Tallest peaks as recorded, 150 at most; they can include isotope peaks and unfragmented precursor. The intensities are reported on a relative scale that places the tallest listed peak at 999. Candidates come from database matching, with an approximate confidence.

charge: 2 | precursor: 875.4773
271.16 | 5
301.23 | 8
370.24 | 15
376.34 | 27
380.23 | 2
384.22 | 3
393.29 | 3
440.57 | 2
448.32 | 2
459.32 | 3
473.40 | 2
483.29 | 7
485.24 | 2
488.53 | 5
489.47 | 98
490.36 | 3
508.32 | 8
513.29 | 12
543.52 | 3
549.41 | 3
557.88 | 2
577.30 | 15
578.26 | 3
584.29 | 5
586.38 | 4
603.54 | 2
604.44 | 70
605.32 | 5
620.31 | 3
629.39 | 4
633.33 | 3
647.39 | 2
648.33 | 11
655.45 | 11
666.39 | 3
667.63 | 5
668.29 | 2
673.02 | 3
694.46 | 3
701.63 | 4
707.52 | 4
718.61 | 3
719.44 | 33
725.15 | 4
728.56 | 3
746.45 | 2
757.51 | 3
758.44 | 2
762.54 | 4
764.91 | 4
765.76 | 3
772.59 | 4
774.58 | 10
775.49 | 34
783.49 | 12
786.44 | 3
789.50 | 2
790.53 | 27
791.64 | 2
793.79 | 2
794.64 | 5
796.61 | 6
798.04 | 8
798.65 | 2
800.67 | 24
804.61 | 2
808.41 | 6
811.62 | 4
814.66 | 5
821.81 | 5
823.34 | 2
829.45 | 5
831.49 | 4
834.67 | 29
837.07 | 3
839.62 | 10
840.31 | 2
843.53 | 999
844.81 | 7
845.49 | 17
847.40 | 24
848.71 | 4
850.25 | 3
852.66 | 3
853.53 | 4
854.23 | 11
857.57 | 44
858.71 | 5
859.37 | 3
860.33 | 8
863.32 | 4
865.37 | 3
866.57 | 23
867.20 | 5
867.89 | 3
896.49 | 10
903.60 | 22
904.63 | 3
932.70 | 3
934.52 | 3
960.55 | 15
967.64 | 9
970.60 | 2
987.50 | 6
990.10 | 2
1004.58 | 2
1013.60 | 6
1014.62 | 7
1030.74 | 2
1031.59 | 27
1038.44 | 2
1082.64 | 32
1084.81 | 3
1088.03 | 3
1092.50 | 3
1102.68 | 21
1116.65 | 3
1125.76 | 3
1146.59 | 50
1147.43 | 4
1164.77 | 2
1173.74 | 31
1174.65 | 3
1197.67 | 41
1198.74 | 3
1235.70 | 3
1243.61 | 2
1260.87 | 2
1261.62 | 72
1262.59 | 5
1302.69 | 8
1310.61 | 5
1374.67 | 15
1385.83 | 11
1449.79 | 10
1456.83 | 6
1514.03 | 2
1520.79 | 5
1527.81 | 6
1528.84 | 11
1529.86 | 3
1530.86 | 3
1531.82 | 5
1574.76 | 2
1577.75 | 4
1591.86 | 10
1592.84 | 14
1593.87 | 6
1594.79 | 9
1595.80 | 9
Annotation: [(376.34, "y1 +K(tmt)"), (489.47, "y2 +L"), (604.44, "y3 +D"), (790.53, "y5 +AD"), (903.60, "y6 +L"), (1102.68, "y8 +AQ"), (1173.74, "y9 +A"), (847.40, "b6"), (1146.59, "b9 +LAD"), (1261.62, "b10 +D"), (866.57, "parent-18^2+"), (490.36, "y2 iso1"), (605.32, "y3 iso1"), (791.64, "y5 iso1"), (904.63, "y6 iso1"), (1147.43, "b9 iso1"), (1174.65, "y9 iso1"), (1262.59, "b10 iso1")]
Top hit: (tmt)-AM(ox)EAAQLADDLK(tmt) 99%
PTMs: a TMT 6/10/11-plex tag on the N-terminus, oxidation on M2 and a TMT 6/10/11-plex tag on K12
Error: +0.9 ppm
Matched intensity: 20%
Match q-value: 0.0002
From protein: E3 ubiquitin-protein ligase BRE1A (RNF20, Q5VTR2)
Location: 837-848
Protein's organism: Homo sapiens
Order not fixed by the main ion series: A1-E3, A5-Q6, A8-D9

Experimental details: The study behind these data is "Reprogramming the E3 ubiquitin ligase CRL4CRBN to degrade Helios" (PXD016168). Organism of origin: Homo sapiens. Cleaved with trypsin. MS2 spectra: CID, acquired on Orbitrap Fusion Lumos. Fragment tolerance: 0.5 m/z.